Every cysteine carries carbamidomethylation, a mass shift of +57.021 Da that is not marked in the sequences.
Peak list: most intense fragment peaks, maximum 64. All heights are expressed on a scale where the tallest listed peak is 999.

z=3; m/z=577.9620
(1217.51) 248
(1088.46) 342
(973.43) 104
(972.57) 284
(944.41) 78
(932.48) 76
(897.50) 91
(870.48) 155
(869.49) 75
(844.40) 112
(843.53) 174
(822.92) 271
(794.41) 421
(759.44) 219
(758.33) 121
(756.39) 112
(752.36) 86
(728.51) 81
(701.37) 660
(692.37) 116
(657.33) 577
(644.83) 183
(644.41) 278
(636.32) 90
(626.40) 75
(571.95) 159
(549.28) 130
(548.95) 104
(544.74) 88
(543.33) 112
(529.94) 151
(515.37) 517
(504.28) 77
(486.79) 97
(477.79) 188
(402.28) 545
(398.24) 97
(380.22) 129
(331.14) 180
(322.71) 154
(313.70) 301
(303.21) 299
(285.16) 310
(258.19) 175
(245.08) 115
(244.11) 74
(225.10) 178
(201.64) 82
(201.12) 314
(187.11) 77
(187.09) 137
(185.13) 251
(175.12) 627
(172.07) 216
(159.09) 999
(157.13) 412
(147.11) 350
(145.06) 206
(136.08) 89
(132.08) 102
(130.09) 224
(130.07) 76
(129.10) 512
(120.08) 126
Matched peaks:
y1 +R: 175.12
y2 +K: 303.21
y3 +V: 402.28
y3++: 201.64
y4 +L: 515.37
y4++: 258.19
y5 +E: 644.41
y5++: 322.71
y6 +D: 759.44
y6++: 380.22
y10++: 644.83
y11++ +L: 701.37
y12++ +W: 794.41
y12+++: 529.94
y13++ +G: 822.92
y13+++: 548.95
b2 +SG: 145.06
b3 +W: 331.14
b7: 844.40
b8 +E: 973.43
b9 +D: 1088.46
b9++: 544.74
b10 +E: 1217.51
y5-H2O: 626.40
y5-H2O++: 313.70
y10-NH3++: 636.32
y11-H2O++: 692.37
parent-H2O+++: 571.95
GW internal: 244.11
DE internal: 245.08
imm. W: 159.09
y13+++ M+1: 549.28
Likeliest peptide: SGWLRDEEDELVKR (0.99)
Chemical formula: C74H118N22O26; Theoretical neutral mass: 1730.8588 Da; Mass error: +3.1 ppm; Matched intensity: 58%; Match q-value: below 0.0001

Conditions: Sample from Nematostella vectensis. Digest: trypsin. Instrument: Q Exactive (fragmentation by HCD).